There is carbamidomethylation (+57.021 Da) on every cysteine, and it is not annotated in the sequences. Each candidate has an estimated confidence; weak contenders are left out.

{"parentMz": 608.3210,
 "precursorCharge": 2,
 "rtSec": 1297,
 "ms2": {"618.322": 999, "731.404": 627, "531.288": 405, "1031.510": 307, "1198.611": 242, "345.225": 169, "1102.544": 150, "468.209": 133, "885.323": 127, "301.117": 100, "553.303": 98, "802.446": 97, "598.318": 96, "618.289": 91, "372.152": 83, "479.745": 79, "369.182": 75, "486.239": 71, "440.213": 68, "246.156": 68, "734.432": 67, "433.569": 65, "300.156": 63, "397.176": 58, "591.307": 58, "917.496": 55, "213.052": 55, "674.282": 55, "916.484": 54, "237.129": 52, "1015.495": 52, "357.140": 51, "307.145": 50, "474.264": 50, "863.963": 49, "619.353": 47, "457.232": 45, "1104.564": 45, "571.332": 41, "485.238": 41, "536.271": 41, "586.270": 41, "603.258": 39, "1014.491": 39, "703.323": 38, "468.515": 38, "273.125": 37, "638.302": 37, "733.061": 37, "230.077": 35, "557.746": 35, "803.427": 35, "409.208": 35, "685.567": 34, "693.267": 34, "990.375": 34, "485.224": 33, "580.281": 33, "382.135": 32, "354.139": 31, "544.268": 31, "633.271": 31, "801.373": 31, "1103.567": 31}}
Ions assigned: 246.156 [y2] | 345.225 [y3] | 474.264 [y4] | 531.288 [y5] | 618.322 [y6] | 731.404 [y7] | 802.446 [y8] | 916.484 [y9] | 1031.510 [y10] | 1102.544 [y11] | 300.156 [b3] | 485.238 [b5] | 598.318 [b6] | 1014.491 [y10-NH3] | 397.176 [b4-NH3] | 468.209 [b5-NH3] | 230.077 [int(DN)] | 372.152 [int(ADNA)]
Candidate peptides:
1. LADNAISGEVAR [99%]
Formula: C50H86N16O19 | Intensity explained: 58% | Bonds covered: 10 of 11 | Source protein: Transcriptional regulator, ArsR family (BruAb1_1446, Q57C58) | Measured neutral mass: 1214.627 Da

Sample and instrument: Sample origin: Brucella abortus. The study characterises Mpc, a lipid transport complex with homology to the Mla and Pqi systems, in Brucella abortus, looking at its roles in envelope stress tolerance, macrophage survival and outer membrane vesicle lipid composition. This proteomics dataset is a Strep-tag pull-down of MpcA from a strain carrying chromosomal MpcA-StrepTag, used to identify its interaction partners. Sample details: material: cell lysate; extract: Strep-tag affinity pull-down of MpcA (MagStrep XT beads). The proteins were cleaved with trypsin. MS instrument: timsTOF Pro.